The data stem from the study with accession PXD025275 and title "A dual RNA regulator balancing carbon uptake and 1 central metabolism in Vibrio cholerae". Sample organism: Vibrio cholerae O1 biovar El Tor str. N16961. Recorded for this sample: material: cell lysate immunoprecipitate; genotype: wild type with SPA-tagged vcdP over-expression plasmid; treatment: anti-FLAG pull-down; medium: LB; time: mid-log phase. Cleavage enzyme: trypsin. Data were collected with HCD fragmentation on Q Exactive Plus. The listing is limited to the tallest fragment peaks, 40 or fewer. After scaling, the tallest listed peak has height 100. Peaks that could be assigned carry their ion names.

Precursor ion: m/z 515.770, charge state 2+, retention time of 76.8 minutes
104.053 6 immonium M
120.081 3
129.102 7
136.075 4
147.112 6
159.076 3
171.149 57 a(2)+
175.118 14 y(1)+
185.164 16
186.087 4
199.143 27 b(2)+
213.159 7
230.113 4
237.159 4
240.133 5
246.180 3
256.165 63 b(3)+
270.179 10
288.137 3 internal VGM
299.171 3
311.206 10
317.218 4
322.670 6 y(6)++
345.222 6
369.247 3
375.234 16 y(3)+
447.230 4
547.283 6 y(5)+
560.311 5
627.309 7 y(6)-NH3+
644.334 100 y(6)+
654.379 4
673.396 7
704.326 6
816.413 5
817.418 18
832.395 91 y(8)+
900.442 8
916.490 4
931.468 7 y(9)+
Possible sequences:
  VVGMPGDTVR (prob. 0.99)
Modified residues: none
Molecular formula: C43H75N13O14S
Monoisotopic mass: 1029.5277 Da
Explained intensity: 71%
Bonds covered: 7 of 9
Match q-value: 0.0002
Source protein: Signal peptidase I (VC_2462, Q9KPB1)
Organism: Vibrio cholerae
Precursor neutral mass: 1029.525 Da
Stretches of unproven order: G6-D7, T8-V9